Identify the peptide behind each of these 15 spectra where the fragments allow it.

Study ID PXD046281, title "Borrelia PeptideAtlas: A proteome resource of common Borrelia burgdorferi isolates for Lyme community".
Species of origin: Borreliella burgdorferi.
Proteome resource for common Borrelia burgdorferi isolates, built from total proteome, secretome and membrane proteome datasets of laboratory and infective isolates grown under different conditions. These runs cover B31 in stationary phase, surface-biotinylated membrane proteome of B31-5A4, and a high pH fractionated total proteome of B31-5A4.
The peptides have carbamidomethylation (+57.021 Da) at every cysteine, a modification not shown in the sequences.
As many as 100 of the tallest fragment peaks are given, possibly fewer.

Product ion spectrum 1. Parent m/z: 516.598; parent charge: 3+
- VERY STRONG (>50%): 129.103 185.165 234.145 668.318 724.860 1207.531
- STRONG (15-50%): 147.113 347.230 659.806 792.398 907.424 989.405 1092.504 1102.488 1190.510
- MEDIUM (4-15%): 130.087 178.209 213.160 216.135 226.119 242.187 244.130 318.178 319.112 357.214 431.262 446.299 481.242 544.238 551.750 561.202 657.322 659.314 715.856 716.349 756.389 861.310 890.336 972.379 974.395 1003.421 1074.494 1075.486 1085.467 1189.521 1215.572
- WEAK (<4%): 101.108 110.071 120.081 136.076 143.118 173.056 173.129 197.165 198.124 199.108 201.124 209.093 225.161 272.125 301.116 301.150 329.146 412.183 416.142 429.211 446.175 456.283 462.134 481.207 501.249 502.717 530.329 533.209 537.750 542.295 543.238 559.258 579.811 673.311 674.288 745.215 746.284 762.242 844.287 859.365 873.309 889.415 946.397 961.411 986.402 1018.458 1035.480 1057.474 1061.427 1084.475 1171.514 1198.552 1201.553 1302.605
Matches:
1. KLVDN[Deamidated]FIY[Phospho]LN[Deamidated]VK (prob. 0.55)
2. KLVDN[Deamidated]FIY[Phospho]LNVK with an M+1 precursor (prob. 0.45)
The 1 Da shift has two readings: isotope or deamidation.
Neutral mass: 1546.772 Da
Ions assigned for the first candidate: 129.103 y1-H2O | 1207.531 y9 | 1092.504 y8 | 147.113 y1 | 1190.510 y9-NH3 | 242.187 b2 | 130.087 y1-NH3 | 1189.521 y9-H2O | 1075.486 y8-NH3 | 1074.494 b8 | 120.081 imm. F | 101.108 a1 | 225.161 b2-NH3 | 456.283 b4 | 1302.605 b10 | 136.076 imm. Y | 537.750 b8(2+) | 1057.474 b8-NH3

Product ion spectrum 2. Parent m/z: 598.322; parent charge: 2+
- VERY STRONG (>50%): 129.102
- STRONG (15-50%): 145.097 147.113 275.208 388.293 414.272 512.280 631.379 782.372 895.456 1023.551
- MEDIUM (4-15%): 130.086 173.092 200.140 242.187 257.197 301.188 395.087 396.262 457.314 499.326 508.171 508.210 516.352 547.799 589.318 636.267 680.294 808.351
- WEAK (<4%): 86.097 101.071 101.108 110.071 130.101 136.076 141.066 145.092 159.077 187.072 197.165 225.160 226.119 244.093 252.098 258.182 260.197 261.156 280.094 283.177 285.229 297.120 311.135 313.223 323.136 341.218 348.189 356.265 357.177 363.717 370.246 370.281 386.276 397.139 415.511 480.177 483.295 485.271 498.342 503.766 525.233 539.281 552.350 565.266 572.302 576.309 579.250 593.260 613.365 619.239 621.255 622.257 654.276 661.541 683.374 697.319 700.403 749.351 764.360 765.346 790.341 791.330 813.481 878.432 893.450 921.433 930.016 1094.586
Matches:
1. KET[Phospho]LQQLKK (prob. 0.99)
Share of listed intensity explained: 37% | Neutral mass: 1194.629 Da | Residues whose order the peaks leave open: K1-Q5
Ions assigned: 129.102 y1-H2O | 275.208 y2 | 147.113 y1 | 388.293 y3 | 516.352 y4 | 130.086 y1-NH3 | 257.197 y2-H2O | 499.326 y4-NH3 | 589.318 parent-H2O(2+) | 101.071 imm. Q | 498.342 y4-H2O | 370.246 QLK internal | 86.097 imm. L/I | 791.330 b6-NH3 | 101.108 a1 | 370.281 y3-H2O | 258.182 y2-NH3 | 483.295 LQQL internal

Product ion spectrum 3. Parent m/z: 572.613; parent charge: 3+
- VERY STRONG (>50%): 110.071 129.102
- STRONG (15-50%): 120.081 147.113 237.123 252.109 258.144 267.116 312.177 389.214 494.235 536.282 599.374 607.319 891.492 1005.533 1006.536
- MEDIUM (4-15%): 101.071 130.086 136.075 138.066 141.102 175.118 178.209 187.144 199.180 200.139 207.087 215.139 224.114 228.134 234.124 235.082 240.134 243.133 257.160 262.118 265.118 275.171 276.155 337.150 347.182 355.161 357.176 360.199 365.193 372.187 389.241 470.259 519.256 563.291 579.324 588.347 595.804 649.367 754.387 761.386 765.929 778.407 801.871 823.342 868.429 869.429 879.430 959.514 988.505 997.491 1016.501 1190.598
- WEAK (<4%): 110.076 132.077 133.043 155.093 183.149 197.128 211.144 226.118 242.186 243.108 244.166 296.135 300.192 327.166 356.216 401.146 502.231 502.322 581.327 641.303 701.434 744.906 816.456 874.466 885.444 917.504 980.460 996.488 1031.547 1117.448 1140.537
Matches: no reliable match
Neutral mass: 1714.817 Da

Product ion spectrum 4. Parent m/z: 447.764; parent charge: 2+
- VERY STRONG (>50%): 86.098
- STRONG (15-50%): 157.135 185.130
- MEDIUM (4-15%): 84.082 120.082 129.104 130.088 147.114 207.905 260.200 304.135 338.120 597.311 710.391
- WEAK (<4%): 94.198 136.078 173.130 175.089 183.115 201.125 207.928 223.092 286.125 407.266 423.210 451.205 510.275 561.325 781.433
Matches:
1. IAIRT[Phospho]LK (prob. 0.99)
Share of listed intensity explained: 84% | Neutral mass: 893.513 Da | Residues whose order the peaks leave open: R4-T5
Ions assigned: 86.098 imm. L/I | 157.135 a2 | 185.130 b2 | 147.114 y1 | 129.104 y1-H2O | 84.082 imm. K-NH3 | 338.120 RT[Phospho] internal | 260.200 y2 | 597.311 y4 | 710.391 y5 | 130.088 y1-NH3 | 423.210 y3-H2O | 781.433 y6 | 451.205 IRT[Phospho] internal

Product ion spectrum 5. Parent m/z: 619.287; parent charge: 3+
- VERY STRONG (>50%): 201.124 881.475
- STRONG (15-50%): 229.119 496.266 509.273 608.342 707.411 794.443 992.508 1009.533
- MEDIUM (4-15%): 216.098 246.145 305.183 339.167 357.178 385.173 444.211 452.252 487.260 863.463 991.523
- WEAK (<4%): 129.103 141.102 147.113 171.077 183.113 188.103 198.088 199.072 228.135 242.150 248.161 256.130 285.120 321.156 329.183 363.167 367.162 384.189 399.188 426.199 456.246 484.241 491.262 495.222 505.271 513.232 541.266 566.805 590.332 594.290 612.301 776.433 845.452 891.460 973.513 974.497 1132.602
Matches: unassigned
Neutral mass: 1854.839 Da

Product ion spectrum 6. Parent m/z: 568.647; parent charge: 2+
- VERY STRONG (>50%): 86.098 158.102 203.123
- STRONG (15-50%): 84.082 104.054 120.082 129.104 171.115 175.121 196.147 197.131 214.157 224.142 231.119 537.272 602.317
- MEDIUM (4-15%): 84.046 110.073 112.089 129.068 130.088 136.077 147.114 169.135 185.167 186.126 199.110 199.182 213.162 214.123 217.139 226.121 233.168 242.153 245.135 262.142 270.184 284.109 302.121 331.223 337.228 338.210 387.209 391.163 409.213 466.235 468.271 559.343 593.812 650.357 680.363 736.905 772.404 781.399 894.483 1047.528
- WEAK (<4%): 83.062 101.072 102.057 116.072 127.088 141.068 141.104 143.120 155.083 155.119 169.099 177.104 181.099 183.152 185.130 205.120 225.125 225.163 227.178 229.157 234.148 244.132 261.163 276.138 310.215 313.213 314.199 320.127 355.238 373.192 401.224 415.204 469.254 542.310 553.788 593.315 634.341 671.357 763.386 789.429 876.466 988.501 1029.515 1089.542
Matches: unknown
Neutral mass: 1135.279 Da

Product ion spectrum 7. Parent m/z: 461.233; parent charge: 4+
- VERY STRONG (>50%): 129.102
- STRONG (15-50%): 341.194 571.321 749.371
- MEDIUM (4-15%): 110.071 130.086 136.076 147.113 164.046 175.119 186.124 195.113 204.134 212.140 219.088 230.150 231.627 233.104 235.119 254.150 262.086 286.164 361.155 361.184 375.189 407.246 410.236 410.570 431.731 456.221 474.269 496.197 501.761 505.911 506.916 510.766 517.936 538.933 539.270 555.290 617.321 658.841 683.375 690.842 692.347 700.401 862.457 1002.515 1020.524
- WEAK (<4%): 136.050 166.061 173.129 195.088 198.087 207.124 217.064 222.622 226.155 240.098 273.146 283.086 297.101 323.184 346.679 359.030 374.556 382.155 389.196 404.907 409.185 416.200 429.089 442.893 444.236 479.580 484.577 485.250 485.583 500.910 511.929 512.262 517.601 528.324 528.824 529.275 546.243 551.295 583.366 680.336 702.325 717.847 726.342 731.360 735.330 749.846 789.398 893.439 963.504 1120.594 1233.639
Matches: no peptide assigned
Neutral mass: 1840.903 Da

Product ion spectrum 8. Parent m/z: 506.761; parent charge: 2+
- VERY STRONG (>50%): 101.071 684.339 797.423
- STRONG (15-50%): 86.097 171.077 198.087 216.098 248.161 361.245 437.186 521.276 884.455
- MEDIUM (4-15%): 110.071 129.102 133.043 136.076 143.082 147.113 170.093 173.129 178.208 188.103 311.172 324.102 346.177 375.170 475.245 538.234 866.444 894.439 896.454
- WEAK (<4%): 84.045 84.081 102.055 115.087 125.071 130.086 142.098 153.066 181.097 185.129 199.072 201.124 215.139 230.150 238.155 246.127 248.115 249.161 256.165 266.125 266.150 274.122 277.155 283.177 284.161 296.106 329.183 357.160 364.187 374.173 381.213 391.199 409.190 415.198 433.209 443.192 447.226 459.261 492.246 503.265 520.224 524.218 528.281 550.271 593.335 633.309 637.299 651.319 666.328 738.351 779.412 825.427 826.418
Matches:
1. NTLRS[Phospho]ITK (prob. 0.90)
2. NTLRSIT[Phospho]K (prob. 0.05)
Same sequence; the site is what is uncertain.
Share of listed intensity explained: 43% | Neutral mass: 1011.507 Da | Residues whose order the peaks leave open: N1-T2, R4-S5
Ions assigned for the first candidate: 684.339 y5 | 797.423 y6 | 198.087 b2-H2O | 86.097 imm. L/I | 216.098 b2 | 437.186 LRS[Phospho] internal | 361.245 y3 | 248.161 y2 | 188.103 a2 | 311.172 b3-H2O | 147.113 y1 | 129.102 y1-H2O | 538.234 TLRS[Phospho] internal | 130.086 y1-NH3 | 84.081 imm. K-NH3 | 249.161 y2 iso1 | 230.150 y2-H2O | 779.412 y6-H2O | 666.328 y5-H2O | 329.183 b3 | 550.271 LRS[Phospho]I internal | 199.072 b2-NH3

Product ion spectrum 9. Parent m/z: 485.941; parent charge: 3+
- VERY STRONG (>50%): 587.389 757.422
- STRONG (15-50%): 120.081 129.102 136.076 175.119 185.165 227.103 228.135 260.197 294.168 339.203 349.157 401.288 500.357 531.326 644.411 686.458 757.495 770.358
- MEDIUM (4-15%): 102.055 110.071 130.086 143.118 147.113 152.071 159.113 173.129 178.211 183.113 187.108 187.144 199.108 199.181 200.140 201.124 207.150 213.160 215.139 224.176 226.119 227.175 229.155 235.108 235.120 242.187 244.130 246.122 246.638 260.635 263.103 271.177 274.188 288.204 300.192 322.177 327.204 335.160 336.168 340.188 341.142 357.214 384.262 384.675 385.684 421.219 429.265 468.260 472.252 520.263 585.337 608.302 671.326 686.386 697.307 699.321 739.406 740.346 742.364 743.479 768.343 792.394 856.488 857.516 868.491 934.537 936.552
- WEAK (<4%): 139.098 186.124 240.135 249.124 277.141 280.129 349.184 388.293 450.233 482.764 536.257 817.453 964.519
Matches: unidentified
Neutral mass: 1454.801 Da

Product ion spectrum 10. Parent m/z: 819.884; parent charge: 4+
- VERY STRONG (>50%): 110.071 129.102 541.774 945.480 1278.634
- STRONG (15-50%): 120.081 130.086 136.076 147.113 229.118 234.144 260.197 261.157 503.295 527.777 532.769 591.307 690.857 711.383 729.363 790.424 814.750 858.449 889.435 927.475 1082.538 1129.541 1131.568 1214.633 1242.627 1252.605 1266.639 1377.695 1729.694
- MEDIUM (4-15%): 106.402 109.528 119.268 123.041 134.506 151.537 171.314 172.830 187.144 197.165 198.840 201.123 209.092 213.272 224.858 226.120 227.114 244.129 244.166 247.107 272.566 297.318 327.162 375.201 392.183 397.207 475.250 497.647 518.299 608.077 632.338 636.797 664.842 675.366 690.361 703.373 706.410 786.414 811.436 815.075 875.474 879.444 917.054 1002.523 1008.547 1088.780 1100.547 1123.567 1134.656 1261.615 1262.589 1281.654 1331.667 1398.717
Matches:
1. DLIWKS[Phospho]RPQ[Deamidated]LEFS[Phospho]HVFELADAEKNNK with an M+1 precursor (prob. 0.55)
2. DLIWKS[Phospho]RPQLEFS[Phospho]HVFELADAEKNNK with an M+2 precursor (prob. 0.35)
The 1 Da shift has two readings: isotope or deamidation.
Neutral mass: 3275.507 Da (M+1 peak)
Ions assigned for the first candidate: 129.102 y1-H2O | 110.071 imm. H | 1278.634 y11 | 147.113 y1 | 261.157 y2 | 120.081 imm. F | 229.118 b2 | 889.435 y8 | 503.295 y4 | 1377.695 y12 | 130.086 y1-NH3 | 1131.568 y10 | 703.373 y6 | 1261.615 y11-NH3 | 675.366 b11-H3PO4(2+) | 632.338 y5 | 1002.523 y9 | 244.129 y2-NH3 | 201.123 a2 | 375.201 y3 | 327.162 b7(3+)

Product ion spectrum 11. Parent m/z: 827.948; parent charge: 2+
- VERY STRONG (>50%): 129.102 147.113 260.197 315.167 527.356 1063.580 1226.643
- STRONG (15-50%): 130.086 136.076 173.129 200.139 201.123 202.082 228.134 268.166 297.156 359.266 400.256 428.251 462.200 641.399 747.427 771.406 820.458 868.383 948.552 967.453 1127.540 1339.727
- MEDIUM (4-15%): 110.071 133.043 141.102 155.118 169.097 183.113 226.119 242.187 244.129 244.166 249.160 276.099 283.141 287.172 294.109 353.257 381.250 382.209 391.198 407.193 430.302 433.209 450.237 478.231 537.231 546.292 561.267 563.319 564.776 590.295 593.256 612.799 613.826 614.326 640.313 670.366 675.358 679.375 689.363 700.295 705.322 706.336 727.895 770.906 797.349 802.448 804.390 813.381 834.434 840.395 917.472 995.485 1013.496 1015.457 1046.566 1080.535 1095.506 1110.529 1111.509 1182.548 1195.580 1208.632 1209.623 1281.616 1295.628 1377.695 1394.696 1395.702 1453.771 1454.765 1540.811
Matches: unassigned
Neutral mass: 1653.881 Da

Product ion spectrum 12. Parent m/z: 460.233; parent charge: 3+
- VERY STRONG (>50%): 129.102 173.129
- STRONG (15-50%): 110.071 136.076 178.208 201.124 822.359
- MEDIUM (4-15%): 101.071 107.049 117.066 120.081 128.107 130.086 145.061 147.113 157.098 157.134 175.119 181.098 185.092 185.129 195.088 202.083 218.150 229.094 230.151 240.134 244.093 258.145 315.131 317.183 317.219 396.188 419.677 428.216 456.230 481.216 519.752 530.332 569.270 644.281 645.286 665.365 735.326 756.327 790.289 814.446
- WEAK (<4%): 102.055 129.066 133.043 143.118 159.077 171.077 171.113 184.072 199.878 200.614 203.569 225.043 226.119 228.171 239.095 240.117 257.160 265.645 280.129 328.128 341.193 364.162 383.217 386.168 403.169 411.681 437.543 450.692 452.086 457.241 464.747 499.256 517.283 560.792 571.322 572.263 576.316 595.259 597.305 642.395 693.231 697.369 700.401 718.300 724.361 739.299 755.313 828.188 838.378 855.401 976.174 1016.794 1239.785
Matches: none found
Neutral mass: 1377.677 Da

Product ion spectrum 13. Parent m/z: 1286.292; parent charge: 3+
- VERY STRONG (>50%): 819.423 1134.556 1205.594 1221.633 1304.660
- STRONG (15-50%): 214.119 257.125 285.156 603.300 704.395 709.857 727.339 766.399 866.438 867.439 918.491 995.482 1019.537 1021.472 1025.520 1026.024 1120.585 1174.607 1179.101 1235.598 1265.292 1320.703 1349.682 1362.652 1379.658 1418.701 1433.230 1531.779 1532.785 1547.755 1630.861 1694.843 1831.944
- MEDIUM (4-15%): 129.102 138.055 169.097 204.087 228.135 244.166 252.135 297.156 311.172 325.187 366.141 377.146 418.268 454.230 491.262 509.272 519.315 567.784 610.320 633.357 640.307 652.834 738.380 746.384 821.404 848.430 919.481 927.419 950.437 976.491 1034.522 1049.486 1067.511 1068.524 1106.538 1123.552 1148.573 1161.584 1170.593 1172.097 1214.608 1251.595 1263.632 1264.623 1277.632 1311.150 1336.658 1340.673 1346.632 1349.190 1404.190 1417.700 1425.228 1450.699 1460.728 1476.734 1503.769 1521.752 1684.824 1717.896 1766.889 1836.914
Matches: no confident match
Neutral mass: 3855.854 Da

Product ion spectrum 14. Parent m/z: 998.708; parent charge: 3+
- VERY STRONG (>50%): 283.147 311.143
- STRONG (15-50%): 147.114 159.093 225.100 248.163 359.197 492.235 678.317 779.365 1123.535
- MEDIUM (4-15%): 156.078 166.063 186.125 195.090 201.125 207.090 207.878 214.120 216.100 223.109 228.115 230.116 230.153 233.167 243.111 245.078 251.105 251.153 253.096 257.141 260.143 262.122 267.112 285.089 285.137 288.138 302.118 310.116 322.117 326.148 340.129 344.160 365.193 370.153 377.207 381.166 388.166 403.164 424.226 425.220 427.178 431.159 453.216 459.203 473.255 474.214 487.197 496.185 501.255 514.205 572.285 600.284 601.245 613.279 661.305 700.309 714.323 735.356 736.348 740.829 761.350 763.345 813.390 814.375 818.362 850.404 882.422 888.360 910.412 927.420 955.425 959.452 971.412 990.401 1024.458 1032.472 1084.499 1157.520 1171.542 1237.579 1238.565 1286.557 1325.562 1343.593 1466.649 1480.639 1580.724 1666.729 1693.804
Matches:
1. T[Phospho]QNIHS[Phospho]Y[Phospho]IMGEHGDSSFATWDETK (prob. 0.99)
Share of listed intensity explained: 32% | Neutral mass: 2993.102 Da | Residues whose order the peaks leave open: T1-M9, G10-E11, S16-F17
Ions assigned: 248.163 y2 | 359.197 y3-H2O | 159.093 imm. W | 492.235 y4 | 678.317 y5 | 147.114 y1 | 779.365 y6 | 1343.593 y12 | 850.404 y7 | 377.207 y3 | 230.153 y2-H2O | 1171.542 y10 | 310.116 HGD internal | 403.164 TWD internal | 431.159 WDE internal | 1480.639 y13 | 1286.557 y11 | 365.193 NIH internal | 1666.729 y15 | 1084.499 y9 | 740.829 y13(2+) | 761.350 y6-H2O | 326.148 b3-H3PO4

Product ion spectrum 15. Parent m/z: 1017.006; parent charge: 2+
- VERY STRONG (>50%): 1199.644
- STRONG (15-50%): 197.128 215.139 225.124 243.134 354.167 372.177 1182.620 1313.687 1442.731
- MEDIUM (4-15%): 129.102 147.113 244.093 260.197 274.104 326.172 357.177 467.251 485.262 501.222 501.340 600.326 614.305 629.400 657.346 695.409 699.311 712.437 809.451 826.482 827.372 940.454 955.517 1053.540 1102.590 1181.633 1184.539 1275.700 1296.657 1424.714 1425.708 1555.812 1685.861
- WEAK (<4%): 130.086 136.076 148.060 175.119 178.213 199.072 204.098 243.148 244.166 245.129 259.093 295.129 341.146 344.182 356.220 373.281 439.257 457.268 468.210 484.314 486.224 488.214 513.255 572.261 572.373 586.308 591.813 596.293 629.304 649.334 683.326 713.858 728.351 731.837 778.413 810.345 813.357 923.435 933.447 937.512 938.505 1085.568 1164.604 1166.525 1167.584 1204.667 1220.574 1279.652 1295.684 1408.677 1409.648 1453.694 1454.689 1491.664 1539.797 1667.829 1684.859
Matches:
1. IEELEEAKKY[Phospho]IIYSPK (prob. 0.98)
Share of listed intensity explained: 32% | Neutral mass: 2031.997 Da | Residues whose order the peaks leave open: I1-E2, E6-S14
Ions assigned: 372.177 b3 | 243.134 b2 | 215.139 a2 | 354.167 b3-H2O | 225.124 b2-H2O | 129.102 y1-H2O | 485.262 b4 | 147.113 y1 | 614.305 b5 | 467.251 b4-H2O | 1053.540 b9-NH3 | 501.222 EELE internal | 457.268 a4 | 130.086 y1-NH3 | 136.076 imm. Y | 586.308 a5 | 596.293 b5-H2O | 244.166 y2 | 1408.677 b11-H2O | 344.182 a3